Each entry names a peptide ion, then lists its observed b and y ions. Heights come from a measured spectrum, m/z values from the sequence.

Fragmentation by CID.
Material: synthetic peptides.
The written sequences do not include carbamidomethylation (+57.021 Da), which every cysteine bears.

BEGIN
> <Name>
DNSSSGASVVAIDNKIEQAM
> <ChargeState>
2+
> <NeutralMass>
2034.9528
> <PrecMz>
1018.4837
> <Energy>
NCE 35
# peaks
<317.109, 0.17> [b3]
<349.154, 2.32> [y3]
<404.141, 0.26> [b4]
<478.197, 2.91> [y4]
<491.173, 0.35> [b5]
<548.195, 1.18> [b6]
<591.281, 2.11> [y5]
<616.321, 0.88> [y11^2]
<619.232, 2.16> [b7]
<706.264, 2.70> [b8]
<709.371, 1.26> [y13^2]
<719.376, 4.06> [y6]
<723.347, 1.56> [b15^2]
<773.401, 1.00> [y15^2]
<805.332, 5.58> [b9]
<833.419, 11.08> [y7]
<844.410, 6.13> [b17^2]
<860.433, 3.77> [y17^2]
<904.401, 16.78> [b10]
<908.440, 65.58> [b18^2]
<943.958, 100.00> [b19^2]
<948.445, 52.20> [y8]
<960.970, 7.51> [y19^2]
<975.438, 9.09> [b11]
<1061.530, 18.90> [y9]
<1088.522, 18.23> [b12]
<1132.567, 41.99> [y10]
<1203.549, 3.78> [b13]
<1231.635, 26.12> [y11]
<1317.592, 1.76> [b14]
<1330.703, 5.76> [y12]
<1417.736, 8.86> [y13]
<1445.687, 3.09> [b15]
<1488.773, 1.62> [y14]
<1545.794, 2.88> [y15]
<1558.771, 13.87> [b16]
<1632.826, 1.37> [y16]
<1687.813, 11.68> [b17]
<1719.858, 0.26> [y17]
<1806.890, 0.02> [y18]
<1815.872, 0.27> [b18]
END

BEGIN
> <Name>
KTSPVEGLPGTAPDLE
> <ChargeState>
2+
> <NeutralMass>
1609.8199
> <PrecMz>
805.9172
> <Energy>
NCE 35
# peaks
<230.150, 0.22> [b2]
<261.145, 4.18> [y2]
<317.182, 1.07> [b3]
<376.171, 0.93> [y3]
<414.235, 0.37> [b4]
<455.256, 5.71> [b9^2]
<473.224, 84.86> [y4]
<513.303, 4.43> [b5]
<534.290, 0.33> [b11^2]
<544.261, 25.46> [y5]
<569.809, 1.42> [b12^2]
<618.335, 1.10> [b13^2]
<642.346, 11.46> [b6]
<645.309, 3.19> [y6]
<675.849, 9.05> [b14^2]
<699.367, 4.03> [b7]
<702.330, 4.24> [y7]
<732.391, 42.82> [b15^2]
<799.383, 7.58> [y8]
<812.451, 76.81> [b8]
<909.504, 4.68> [b9]
<912.467, 3.70> [y9]
<966.525, 4.38> [b10]
<969.489, 11.36> [y10]
<1067.573, 30.79> [b11]
<1098.531, 6.45> [y11]
<1138.610, 100.00> [b12]
<1197.600, 0.25> [y12]
<1235.663, 0.37> [b13]
<1294.652, 3.97> [y13]
<1350.690, 3.84> [b14]
<1381.685, 1.20> [y14]
<1463.774, 0.60> [b15]
<1482.732, 0.26> [y15]
END

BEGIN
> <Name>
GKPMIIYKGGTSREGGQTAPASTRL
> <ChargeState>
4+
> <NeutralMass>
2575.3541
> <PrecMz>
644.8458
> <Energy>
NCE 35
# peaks
<186.124, 14.29> [b2]
<274.164, 0.45> [y5^2]
<283.176, 1.41> [b3]
<288.203, 2.11> [y2]
<311.186, 0.92> [b8^3]
<322.690, 60.16> [y6^2]
<349.200, 0.75> [b10^3]
<358.208, 6.43> [y7^2]
<382.883, 0.92> [b11^3]
<389.251, 3.58> [y3]
<402.228, 1.15> [b7^2]
<408.732, 1.45> [y8^2]
<411.894, 0.87> [b12^3]
<414.217, 1.92> [b4]
<448.572, 1.75> [y13^3]
<463.927, 1.92> [b13^3]
<466.275, 2.76> [b8^2]
<472.762, 1.80> [y9^2]
<476.283, 24.91> [y4]
<477.583, 7.84> [y14^3]
<501.272, 4.76> [y10^2]
<506.941, 1.32> [b14^3]
<511.266, 3.00> [y15^3]
<523.297, 3.12> [b10^2]
<525.949, 5.54> [b15^3]
<527.301, 7.29> [b5]
<529.783, 5.58> [y11^2]
<530.273, 3.34> [y16^3]
<544.956, 6.48> [b16^3]
<547.320, 23.80> [y5]
<549.280, 8.38> [y17^3]
<573.821, 9.33> [b11^2]
<587.642, 12.93> [b17^3]
<591.978, 8.58> [y18^3]
<594.304, 14.59> [y12^2]
<617.337, 18.75> [b12^2]
<621.324, 38.31> [b18^3]
<640.385, 0.61> [b6]
<645.004, 0.19> [b19^3]
<672.355, 3.55> [y13^2]
<677.354, 3.89> [b20^3]
<684.027, 19.08> [y20^3]
<701.034, 4.24> [b21^3]
<715.410, 19.57> [y7]
<715.871, 19.57> [y14^2]
<721.722, 36.96> [y21^3]
<759.909, 12.63> [b14^2]
<763.727, 2.08> [b23^3]
<765.402, 21.95> [y22^3]
<766.395, 21.20> [y15^2]
<788.419, 15.01> [b15^2]
<794.906, 8.65> [y16^2]
<797.753, 7.15> [y23^3]
<803.448, 17.37> [b7]
<815.760, 5.10> [b24^3]
<816.457, 12.26> [y8]
<823.416, 100.00> [y17^2]
<880.959, 11.11> [b17^2]
<887.464, 20.58> [y18^2]
<931.483, 30.88> [b18^2]
<931.543, 30.88> [b8]
<944.516, 1.33> [y9]
<967.002, 100.00> [b19^2]
<968.995, 24.93> [y19^2]
<988.565, 1.23> [b9]
<1001.537, 1.24> [y10]
<1015.528, 0.31> [b20^2]
<1025.537, 10.11> [y20^2]
<1045.586, 1.06> [b10]
<1058.559, 1.40> [y11]
<1082.079, 4.53> [y21^2]
<1147.600, 1.03> [y22^2]
<1187.601, 0.47> [y12]
<1196.126, 0.13> [y23^2]
<1389.767, 0.11> [b13]
<1575.831, 0.09> [b15]
END

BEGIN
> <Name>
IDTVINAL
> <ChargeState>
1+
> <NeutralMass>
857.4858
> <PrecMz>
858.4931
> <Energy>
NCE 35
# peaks
<317.182, 1.09> [y3]
<330.166, 2.45> [b3]
<429.234, 7.79> [b4]
<430.266, 5.56> [y4]
<529.334, 1.98> [y5]
<542.318, 18.37> [b5]
<630.382, 2.14> [y6]
<656.361, 15.66> [b6]
<727.398, 100.00> [b7]
<745.409, 20.04> [y7]
END

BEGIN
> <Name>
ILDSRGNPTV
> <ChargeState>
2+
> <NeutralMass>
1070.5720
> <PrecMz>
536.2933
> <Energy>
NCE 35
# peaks
<219.134, 3.46> [y2]
<227.175, 13.18> [b2]
<293.171, 0.06> [b5^2]
<316.187, 61.08> [y3]
<322.180, 0.08> [y6^2]
<342.202, 6.73> [b3]
<365.696, 0.40> [y7^2]
<378.704, 2.16> [b7^2]
<423.209, 5.40> [y8^2]
<427.230, 10.82> [b8^2]
<429.234, 1.30> [b4]
<430.230, 1.65> [y4]
<477.754, 100.00> [b9^2]
<479.751, 5.12> [y9^2]
<487.251, 6.04> [y5]
<585.336, 5.76> [b5]
<642.357, 1.96> [b6]
<643.352, 3.09> [y6]
<730.384, 9.42> [y7]
<756.400, 96.19> [b7]
<845.411, 47.68> [y8]
<853.453, 0.31> [b8]
<954.500, 2.78> [b9]
<958.495, 2.75> [y9]
END

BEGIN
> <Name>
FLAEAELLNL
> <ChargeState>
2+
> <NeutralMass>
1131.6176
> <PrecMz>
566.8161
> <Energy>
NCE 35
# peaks
<246.145, 37.96> [y2]
<261.160, 6.89> [b2]
<332.197, 4.53> [b3]
<359.229, 20.87> [y3]
<461.239, 20.13> [b4]
<472.313, 85.50> [y4]
<532.277, 18.81> [b5]
<601.356, 16.82> [y5]
<661.319, 100.00> [b6]
<672.393, 16.46> [y6]
<774.403, 45.31> [b7]
<801.435, 5.77> [y7]
<872.472, 7.19> [y8]
<887.487, 76.42> [b8]
<985.556, 1.86> [y9]
<1001.530, 37.70> [b9]
END

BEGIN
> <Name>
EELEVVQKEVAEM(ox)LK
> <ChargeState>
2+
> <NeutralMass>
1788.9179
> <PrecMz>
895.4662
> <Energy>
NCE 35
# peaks
<259.092, 2.86> [b2]
<260.197, 1.30> [y2]
<372.177, 9.41> [b3]
<407.232, 20.18> [y3]
<418.215, 0.44> [y7^2]
<478.258, 0.50> [b8^2]
<482.263, 1.51> [y8^2]
<501.219, 16.04> [b4]
<536.275, 15.09> [y4]
<542.780, 2.85> [b9^2]
<546.292, 0.99> [y9^2]
<592.314, 2.22> [b10^2]
<595.826, 4.96> [y10^2]
<600.288, 25.83> [b5]
<607.312, 37.99> [y5]
<627.832, 2.45> [b11^2]
<645.360, 20.97> [y11^2]
<692.354, 5.89> [b12^2]
<699.356, 22.75> [b6]
<706.380, 30.00> [y6]
<709.882, 21.59> [y12^2]
<765.871, 6.79> [b13^2]
<766.424, 71.34> [y13^2]
<822.413, 7.46> [b14^2]
<827.415, 12.25> [b7]
<830.945, 25.61> [y14^2]
<835.423, 60.35> [y7]
<955.509, 5.83> [b8]
<963.518, 60.60> [y8]
<1084.552, 21.44> [b9]
<1091.577, 63.48> [y9]
<1183.620, 36.35> [b10]
<1190.645, 100.00> [y10]
<1254.658, 19.82> [b11]
<1289.713, 34.25> [y11]
<1383.700, 21.03> [b12]
<1418.756, 9.78> [y12]
<1530.736, 5.20> [b13]
<1531.840, 6.17> [y13]
<1643.820, 6.02> [b14]
<1660.883, 0.37> [y14]
END